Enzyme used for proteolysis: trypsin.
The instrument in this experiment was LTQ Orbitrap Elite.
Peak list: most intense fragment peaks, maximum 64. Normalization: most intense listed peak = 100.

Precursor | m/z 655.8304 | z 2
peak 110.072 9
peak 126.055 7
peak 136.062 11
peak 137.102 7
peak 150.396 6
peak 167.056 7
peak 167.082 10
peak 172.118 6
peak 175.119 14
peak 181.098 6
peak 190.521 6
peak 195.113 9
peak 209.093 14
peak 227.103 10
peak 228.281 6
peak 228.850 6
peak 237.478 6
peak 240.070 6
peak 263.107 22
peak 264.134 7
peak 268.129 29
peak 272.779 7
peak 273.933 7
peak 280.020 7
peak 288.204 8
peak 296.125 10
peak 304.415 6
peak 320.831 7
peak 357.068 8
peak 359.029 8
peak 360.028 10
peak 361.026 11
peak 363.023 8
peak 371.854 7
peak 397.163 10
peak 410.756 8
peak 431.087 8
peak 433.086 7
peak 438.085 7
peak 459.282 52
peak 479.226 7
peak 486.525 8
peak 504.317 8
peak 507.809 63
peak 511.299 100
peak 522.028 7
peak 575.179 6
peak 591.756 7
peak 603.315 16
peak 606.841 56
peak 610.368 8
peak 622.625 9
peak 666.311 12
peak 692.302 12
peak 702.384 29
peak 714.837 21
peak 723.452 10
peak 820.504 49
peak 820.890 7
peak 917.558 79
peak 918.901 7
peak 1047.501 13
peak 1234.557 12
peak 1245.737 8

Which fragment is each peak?
y1 +R	175.119
y5	511.299
y6 +V	610.368
y7 +L	723.452
y8 +P	820.504
y8++	410.756
y9 +P	917.558
y9++	459.282
y10++ +P	507.809
b3-H3PO4	296.125
b6-H3PO4	603.315
b7-H3PO4	702.384
b10-H2O	1047.501
precursor-H3PO4++	606.841
internal PP	195.113
internal PPPLV	504.317

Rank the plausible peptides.
1) DT(+79.97)PPPLVPPAAR (0.99)